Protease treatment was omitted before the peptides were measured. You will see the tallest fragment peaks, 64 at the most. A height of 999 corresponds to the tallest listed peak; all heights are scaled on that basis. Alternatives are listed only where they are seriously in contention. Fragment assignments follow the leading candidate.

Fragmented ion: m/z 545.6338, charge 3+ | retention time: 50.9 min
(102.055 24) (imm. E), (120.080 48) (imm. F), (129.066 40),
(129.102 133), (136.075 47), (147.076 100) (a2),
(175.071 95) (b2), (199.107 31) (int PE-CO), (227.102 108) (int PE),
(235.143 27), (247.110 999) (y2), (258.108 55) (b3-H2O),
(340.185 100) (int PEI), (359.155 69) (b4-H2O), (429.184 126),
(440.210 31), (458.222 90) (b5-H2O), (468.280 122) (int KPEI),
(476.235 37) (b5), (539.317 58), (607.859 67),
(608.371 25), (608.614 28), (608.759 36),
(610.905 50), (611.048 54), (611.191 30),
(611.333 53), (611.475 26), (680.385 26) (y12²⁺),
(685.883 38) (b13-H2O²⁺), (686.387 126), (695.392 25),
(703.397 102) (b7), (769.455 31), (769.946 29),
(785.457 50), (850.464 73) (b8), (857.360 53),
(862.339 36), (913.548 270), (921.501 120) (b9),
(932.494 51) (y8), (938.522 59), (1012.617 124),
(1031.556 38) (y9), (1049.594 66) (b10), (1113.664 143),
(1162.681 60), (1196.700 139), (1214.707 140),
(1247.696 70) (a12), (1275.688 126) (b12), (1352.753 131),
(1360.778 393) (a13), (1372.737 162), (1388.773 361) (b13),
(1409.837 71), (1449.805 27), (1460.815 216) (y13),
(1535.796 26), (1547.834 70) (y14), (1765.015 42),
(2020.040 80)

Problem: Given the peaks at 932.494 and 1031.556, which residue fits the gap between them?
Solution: For a gap of 99.062, the match is valine (V), with residue mass 99.068.

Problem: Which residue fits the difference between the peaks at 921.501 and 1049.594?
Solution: A gap of 128.093 fits lysine (K), residue mass 128.095.

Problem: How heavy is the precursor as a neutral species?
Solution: 1633.880 Da. Working: subtract the proton mass 1.00728 from the m/z, then multiply by 3.

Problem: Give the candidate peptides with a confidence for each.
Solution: SSTTVKVFAKPEIPM
Match confidence: 99%
Close rivals: none in contention

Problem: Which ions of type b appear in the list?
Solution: b2, b5, b7, b8, b9, b10, b12 and b13.